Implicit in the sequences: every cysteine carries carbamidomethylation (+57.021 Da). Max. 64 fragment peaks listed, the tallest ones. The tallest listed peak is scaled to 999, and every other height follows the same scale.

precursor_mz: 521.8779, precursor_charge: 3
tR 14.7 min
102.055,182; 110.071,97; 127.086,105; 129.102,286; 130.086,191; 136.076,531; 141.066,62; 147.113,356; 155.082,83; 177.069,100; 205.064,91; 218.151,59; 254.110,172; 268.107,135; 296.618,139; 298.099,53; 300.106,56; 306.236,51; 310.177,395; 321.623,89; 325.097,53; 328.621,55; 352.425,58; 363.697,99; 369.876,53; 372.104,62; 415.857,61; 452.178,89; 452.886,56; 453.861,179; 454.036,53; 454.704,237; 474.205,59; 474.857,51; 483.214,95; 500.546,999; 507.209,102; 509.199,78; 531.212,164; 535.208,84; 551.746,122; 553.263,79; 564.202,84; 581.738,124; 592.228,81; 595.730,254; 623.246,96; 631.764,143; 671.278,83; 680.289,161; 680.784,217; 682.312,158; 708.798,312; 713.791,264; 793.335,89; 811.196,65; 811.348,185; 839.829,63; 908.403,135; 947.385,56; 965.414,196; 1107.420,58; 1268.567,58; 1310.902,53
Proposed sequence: M[Oxidation]GPCHGPEENEYK (almost certain, 99%)
Precursor mass error: -0.7 ppm; Matched intensity: 68%; Source protein: Mitochondrial antiviral-signaling protein (MAVS, Q7Z434); Residues: 449-461; Species: Homo sapiens; Observed mass: 1562.612 Da; Order not shown by the fragments: N10-E11
Fragment matches: 147.113 y1; 310.177 y2; 553.263 y4; 682.312 y5; 811.348 y6; 908.403 y7; 454.704 y7++; 965.414 y8; 483.214 y8++; 551.746 y9++; 631.764 y10++; 680.289 y11++; 453.861 y11+++; 708.798 y12++; 205.064 b2; 300.106 b5++; 328.621 b6++; 129.102 y1-H2O; 130.086 y1-NH3; 793.335 y6-H2O; 474.205 y8-H2O++; 623.246 y10-NH3++; 671.278 y11-H2O++; 141.066 b2-CH4SO; 535.208 b5-CH4SO; 592.228 b6-CH4SO; 177.069 a2; 500.546 prec-CH4SO+++; 127.086 internal-GP-CO; 155.082 internal-GP; 298.099 internal-CH; 102.055 Imm-E; 110.071 Imm-H; 136.076 Imm-Y

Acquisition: Taxonomy: Homo sapiens. The spectra were recorded with HCD fragmentation.